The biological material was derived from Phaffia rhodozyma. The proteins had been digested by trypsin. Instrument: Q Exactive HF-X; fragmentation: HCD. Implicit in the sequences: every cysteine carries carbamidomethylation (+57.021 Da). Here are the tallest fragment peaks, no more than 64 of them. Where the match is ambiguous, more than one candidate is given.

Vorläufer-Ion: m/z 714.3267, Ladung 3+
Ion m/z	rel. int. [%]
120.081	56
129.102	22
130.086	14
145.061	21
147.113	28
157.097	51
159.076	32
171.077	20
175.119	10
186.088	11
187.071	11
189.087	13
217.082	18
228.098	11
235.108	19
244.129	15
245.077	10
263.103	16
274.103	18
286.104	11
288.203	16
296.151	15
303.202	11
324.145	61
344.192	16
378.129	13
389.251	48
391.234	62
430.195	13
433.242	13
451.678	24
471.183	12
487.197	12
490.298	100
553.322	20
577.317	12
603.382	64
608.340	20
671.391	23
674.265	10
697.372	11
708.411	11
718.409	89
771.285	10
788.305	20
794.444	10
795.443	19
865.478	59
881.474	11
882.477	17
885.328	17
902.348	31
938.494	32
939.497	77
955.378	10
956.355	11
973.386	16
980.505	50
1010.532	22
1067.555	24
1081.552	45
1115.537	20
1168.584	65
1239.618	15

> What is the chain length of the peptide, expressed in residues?
It has 19 residues.

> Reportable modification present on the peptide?
Yes. Modification list: a diglycine remnant of ubiquitin on K18.

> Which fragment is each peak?
y3 at 490.298, y5 at 718.409, y9 at 1168.584, y4 at 603.382, y6 at 865.478, immonium F at 120.081, b2 at 157.097, y7 at 980.505, y2 at 389.251, y8 at 1081.552, int. AS at 159.076, b9 at 902.348, y1 at 147.113, a2 at 129.102, int. GS at 145.061, int. ST-H2O at 171.077, b8 at 788.305, int. DF-CO at 235.108, int. TD at 217.082, int. SGE at 274.103, b9-NH3 at 885.328, int. DF at 263.103, int. TK[+114.0429] at 344.192, b10 at 973.386, y10 at 1239.618, b3 at 244.129, y1-NH3 at 130.086, int. DFD at 378.129, int. ST at 189.087, y6(2+) at 433.242, b5 at 430.195, int. GE at 187.071, int. NA at 186.088, b10-NH3 at 956.355, b7 at 674.265, int. ED at 245.077, b8-NH3 at 771.285, b10-H2O at 955.378

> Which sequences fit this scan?
VGSGEDENNASTDFDITK[+114.0429]K
Chance of being right: 0.99

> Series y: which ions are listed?
y1, y2, y3, y4, y5, y6, y7, y8, y9 and y10.

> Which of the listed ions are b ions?
b2, b3, b5, b7, b8, b9 and b10.